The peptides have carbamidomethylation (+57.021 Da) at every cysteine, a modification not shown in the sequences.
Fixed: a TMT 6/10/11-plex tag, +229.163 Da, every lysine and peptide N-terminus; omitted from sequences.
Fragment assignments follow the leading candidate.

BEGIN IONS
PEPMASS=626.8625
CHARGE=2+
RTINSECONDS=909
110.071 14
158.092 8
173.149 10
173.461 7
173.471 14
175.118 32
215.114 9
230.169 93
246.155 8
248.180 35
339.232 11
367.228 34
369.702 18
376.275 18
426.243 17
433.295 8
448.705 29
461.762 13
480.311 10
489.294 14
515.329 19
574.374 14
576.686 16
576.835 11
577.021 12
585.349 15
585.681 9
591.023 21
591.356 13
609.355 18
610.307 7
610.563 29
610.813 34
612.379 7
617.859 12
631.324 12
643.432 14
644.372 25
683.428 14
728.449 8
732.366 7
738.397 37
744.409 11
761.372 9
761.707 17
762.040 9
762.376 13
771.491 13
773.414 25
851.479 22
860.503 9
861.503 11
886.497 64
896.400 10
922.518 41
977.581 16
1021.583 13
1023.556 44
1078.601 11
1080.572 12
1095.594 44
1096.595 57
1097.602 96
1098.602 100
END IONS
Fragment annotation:
* 230.169 = cleaved tag
* 886.497 = y8
* 922.518 = b6
* 738.397 = b4
* 367.228 = b1
* 175.118 = y1
* 773.414 = y7
* 644.372 = y6
* 851.479 = b5
* 515.329 = y5
* 609.355 = b3
* 369.702 = b4(2+)
* 426.243 = b5(2+)
* 110.071 = Imm-H
* 1021.583 = b7
* 461.762 = b6(2+)
* 617.859 = prec-H2O(2+)
* 339.232 = a1
* 1078.601 = b8
* 480.311 = b2
* 215.114 = y2-NH3
* 158.092 = y1-NH3
Putative IDs:
* HLEELAVGR - very strong, 99%
Chemical formula: C52[13C]4H94N15[15N]O16
Precursor mass error: -2.7 ppm
Matched intensity: 39%
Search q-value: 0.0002
Organism: Chaetomium thermophilum
Precursor neutral mass: 1251.710 Da
Order taken from the database: none

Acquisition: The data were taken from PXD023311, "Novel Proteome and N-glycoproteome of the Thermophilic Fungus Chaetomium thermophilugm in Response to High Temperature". Taxon: Thermochaetoides thermophila. Sample conditions: strain: CGMCC 3.17990; material: mycelium; medium: CCM medium; time: 3 days growth; temperature: 30, 50 and 55 °C mixed in one TMT set; fraction: 14. The peptides come from proteins digested with trypsin. The instrument in this experiment was Q Exactive Plus; ions were fragmented by HCD.